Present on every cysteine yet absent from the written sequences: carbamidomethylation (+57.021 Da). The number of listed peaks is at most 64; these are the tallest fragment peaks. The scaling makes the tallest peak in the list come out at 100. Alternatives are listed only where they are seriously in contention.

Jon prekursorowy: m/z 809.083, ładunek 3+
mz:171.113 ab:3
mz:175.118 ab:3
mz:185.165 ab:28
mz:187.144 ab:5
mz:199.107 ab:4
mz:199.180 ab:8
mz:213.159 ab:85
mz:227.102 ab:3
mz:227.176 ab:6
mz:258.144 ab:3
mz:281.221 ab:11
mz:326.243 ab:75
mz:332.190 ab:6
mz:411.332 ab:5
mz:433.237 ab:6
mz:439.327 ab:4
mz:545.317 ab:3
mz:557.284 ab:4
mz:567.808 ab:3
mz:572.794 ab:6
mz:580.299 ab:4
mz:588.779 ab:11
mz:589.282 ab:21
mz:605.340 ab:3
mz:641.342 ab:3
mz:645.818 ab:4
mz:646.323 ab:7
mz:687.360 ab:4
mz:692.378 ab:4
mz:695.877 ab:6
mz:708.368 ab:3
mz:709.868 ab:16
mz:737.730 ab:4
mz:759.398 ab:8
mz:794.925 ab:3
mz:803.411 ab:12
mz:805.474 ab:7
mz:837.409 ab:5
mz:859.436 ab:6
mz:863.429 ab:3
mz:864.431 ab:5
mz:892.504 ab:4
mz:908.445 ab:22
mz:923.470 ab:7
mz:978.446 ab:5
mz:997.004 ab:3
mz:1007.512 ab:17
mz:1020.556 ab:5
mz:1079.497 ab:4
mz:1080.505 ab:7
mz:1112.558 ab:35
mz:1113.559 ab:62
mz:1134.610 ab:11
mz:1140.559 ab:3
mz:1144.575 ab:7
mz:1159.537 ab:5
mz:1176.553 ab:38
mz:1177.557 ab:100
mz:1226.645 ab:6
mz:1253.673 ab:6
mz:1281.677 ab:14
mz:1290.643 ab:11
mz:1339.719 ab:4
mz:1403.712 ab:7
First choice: RIQFFLSQNFHVAEQFTGQK
Assignment confidence: 99%
Other possibilities: n/a
Molecular formula: C112H165N31O30
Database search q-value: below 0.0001
Measured neutral mass: 2424.227 Da
Peak labels:
258.144  y2-17
332.190  y3
433.237  y4
545.317  b4
567.808  b9(2+)
572.794  y10(2+)
580.299  y5
641.342  b10(2+)
646.323  y11(2+)
692.378  b5
708.368  y6
709.868  b11(2+)
759.398  b12(2+)
794.925  b13(2+)
803.411  precursor-17(3+)
805.474  b6
837.409  y7
859.436  b14(2+)
892.504  b7
908.445  y8
923.470  b15(2+)
997.004  b16(2+)
1007.512  y9
1020.556  b8
1134.610  b9
1144.575  y10
1253.673  a10
1281.677  b10
Likely interfering peptide: VIIIPTDEEVM[+15.9949]IAR (2+), giving y1 175.118, b2 213.159, b3 326.243, b4 439.327, y5 605.340, y7 863.429, y9 1079.497, y10 1176.553

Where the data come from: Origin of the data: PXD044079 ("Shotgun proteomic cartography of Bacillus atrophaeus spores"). In terms of species, the sample is from Bacillus atrophaeus ATCC 9372. Experimental condition: strain: ATCC 9372; material: spores; extract: SDS-PAGE single band, trypsin digest. Proteins were subjected to digestion with trypsin. Which instrument? Q Exactive HF.